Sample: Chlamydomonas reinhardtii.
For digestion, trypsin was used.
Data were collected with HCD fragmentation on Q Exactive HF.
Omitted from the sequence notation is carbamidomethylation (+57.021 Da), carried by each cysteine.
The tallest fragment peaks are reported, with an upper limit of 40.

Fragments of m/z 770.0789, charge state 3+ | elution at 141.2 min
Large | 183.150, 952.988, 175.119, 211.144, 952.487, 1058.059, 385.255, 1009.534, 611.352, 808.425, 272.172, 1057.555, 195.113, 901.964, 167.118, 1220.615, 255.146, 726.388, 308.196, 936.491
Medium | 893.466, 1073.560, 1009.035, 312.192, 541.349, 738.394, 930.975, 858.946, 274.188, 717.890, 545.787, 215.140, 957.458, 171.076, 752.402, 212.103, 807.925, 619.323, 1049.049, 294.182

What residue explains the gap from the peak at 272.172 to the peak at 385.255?
The gap is 113.083, which matches leucine or isoleucine (L/I), residue mass 113.084.

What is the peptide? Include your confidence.
PPPLTSTYTIFHGERPELPR, probability 99%

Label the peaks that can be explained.
167.12: a(2), 175.12: y(1), 183.15: PL-CO internal, 195.11: b(2), 211.14: PL internal, 215.14: LT internal, 255.15: y(2)-NH3, 272.17: y(2), 294.18: PLT-H2O internal, 308.20: PPL internal, 312.19: PLT internal, 385.26: y(3), 545.79: y(9)++, 611.35: y(5), 619.32: y(10)++, 726.39: y(12)++, 807.93: y(13)++, 901.96: y(15)++, 936.49: y(8)-NH3, 952.49: y(16)++, 952.99: y(16)++ 13C, 1009.04: y(17)++, 1009.53: y(17)++ 13C, 1049.05: y(18)-NH3++, 1057.56: y(18)++, 1058.06: y(18)++ 13C, 1220.62: y(10)-NH3

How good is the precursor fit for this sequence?
The mass error is +5.9 ppm, as the calculated m/z is 770.0743.

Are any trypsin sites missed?
None were missed.